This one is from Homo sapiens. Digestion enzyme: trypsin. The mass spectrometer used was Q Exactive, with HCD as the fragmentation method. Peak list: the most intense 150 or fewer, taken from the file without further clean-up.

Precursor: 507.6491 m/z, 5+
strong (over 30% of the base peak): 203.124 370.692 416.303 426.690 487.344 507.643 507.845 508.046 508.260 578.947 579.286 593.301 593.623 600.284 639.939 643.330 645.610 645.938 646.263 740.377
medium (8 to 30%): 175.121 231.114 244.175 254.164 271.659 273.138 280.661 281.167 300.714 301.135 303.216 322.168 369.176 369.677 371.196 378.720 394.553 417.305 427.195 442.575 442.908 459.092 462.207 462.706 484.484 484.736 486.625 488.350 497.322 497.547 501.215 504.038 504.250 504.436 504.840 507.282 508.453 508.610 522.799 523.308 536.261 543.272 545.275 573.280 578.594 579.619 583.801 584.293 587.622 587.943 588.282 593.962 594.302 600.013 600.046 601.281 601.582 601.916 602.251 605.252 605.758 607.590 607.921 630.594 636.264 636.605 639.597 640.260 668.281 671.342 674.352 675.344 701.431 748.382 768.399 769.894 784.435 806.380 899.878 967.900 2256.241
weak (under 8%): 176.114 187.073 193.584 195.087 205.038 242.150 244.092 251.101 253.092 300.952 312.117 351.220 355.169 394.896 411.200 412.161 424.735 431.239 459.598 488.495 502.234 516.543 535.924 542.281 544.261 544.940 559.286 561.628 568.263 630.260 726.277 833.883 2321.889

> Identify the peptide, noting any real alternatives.
#1 HYEAVHDAGNDSGHGGESNLALKR, very high, 99%

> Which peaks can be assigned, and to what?
175.12: y1; 303.22: y2; 416.30: y3; 487.34: y4; 244.18: y4²⁺; 300.71: y5²⁺; 522.80: y10²⁺; 394.55: y11³⁺; 442.58: y13³⁺; 561.63: y17³⁺; 301.14: b2; 501.22: b4; 600.28: b5; 369.18: b6²⁺; 426.69: b7²⁺; 462.21: b8²⁺; 605.25: b11²⁺; 497.55: b14³⁺; 516.54: b15³⁺; 607.59: b18³⁺; 967.90: b19²⁺; 645.61: b19³⁺; 412.16: b3-H2O; 640.26: b12-NH3²⁺; 668.28: b13-H2O²⁺; 273.14: a2; 504.04: precursor-H2O⁵⁺; 504.25: precursor-NH3⁵⁺; 507.64: precursor⁵⁺; 369.68: b6²⁺ isotope; 417.31: y3 isotope; 427.20: b7²⁺ isotope; 442.91: y13³⁺ isotope; 462.71: b8²⁺ isotope; 488.35: y4 isotope; 507.85: precursor⁵⁺ isotope; 508.05: precursor⁵⁺ 2nd isotope; 601.28: b5 isotope; 605.76: b11²⁺ isotope; 607.92: b18³⁺ isotope

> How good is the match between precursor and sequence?
The calculated m/z comes out at 507.6412, for an error of +15.6 ppm.